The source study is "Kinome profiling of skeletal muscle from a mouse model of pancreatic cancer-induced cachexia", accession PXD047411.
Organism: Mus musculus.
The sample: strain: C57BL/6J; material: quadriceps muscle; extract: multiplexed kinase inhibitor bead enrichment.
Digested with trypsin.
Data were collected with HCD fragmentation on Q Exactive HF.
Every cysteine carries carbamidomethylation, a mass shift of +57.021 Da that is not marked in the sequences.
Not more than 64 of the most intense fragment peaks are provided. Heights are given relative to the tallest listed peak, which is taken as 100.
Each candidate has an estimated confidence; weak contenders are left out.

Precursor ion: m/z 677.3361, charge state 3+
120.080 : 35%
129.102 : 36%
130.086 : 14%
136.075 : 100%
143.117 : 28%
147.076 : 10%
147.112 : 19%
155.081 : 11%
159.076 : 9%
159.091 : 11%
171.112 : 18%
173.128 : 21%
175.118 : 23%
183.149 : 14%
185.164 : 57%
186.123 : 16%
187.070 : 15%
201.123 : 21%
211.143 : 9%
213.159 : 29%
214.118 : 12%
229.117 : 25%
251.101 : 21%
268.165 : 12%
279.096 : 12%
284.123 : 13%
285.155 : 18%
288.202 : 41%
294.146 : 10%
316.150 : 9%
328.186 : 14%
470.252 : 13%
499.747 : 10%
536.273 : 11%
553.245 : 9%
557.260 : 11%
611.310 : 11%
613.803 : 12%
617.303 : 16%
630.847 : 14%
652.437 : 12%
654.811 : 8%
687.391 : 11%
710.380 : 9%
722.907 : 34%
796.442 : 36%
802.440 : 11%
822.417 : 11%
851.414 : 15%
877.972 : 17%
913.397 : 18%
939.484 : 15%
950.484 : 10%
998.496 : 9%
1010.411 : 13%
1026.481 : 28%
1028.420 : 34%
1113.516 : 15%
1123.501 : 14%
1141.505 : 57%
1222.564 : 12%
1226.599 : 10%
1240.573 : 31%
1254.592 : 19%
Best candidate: AVNVAGVGEPGEVTDVIEM(+15.99)K
Chance of being right: 0.90
PTMs: oxidation on M19
Theoretical neutral mass: 2029.0038 Da
Precursor error: -8.5 ppm
Explained intensity: 16%
Protein: Titin (Ttn, A2ASS6)
Location: 18286-18305
Species: Mus musculus
Measured neutral mass: 2028.986 Da
Residues the ladder does not order: A1-V2, V4-E9, P10-E12, T14-V16, I17-E18
Peak identities: y1 (147.11) | y2 (294.15) | y4 (536.27) | y7 (851.41) | y8 (950.48) | y11^2 (617.30) | b2 (171.11) | b3 (285.16) | y1-H2O (129.10) | y1-NH3 (130.09) | a2 (143.12)